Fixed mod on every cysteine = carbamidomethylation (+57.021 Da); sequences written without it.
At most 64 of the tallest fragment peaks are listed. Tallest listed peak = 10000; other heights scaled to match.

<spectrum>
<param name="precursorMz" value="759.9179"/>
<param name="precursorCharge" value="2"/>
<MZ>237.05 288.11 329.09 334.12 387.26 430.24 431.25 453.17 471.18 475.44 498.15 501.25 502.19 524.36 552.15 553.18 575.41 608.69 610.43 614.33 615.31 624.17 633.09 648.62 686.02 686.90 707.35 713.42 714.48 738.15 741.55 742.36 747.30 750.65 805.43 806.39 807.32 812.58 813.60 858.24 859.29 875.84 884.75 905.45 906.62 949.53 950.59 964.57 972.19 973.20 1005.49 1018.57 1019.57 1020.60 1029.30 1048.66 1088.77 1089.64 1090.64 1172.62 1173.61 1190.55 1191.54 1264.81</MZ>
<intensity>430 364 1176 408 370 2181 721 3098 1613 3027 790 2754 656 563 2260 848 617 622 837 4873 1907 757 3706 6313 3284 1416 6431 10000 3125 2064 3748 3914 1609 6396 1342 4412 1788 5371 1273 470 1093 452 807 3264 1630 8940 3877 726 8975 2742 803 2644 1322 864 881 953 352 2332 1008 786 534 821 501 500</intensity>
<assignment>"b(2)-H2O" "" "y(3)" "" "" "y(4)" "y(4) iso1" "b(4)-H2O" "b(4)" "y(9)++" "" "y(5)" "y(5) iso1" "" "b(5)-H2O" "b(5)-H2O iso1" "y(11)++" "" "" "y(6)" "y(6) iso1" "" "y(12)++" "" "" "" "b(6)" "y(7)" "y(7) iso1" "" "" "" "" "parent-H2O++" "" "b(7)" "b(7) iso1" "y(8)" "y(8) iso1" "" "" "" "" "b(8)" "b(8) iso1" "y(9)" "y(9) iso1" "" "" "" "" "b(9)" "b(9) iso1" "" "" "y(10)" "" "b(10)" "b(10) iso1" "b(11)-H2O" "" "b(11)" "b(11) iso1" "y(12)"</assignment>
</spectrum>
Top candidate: [Delta:H(2)C(2)]-LDDTVHVVIATPGR - highly likely, 85%; or anything else - less likely, 15%
PTMs: an acetaldehyde adduct on the N-terminus | Calculated monoisotopic mass: 1517.8202 Da | Precursor mass error: +0.7 ppm | Explained intensity: 67% | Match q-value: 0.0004 | Source protein: Probable ATP-dependent RNA helicase DDX6 (DDX6, P26196) | Precursor neutral mass: 1517.821 Da

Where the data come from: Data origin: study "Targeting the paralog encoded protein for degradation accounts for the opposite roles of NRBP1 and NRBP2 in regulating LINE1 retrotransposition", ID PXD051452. Species of origin: Homo sapiens. Conditions of this sample: strain: MCF-7; material: cells; extract: immunoprecipitate, in-gel trypsin digest. The digesting enzyme was trypsin. Fragment m/z values are accurate only to about 0.5.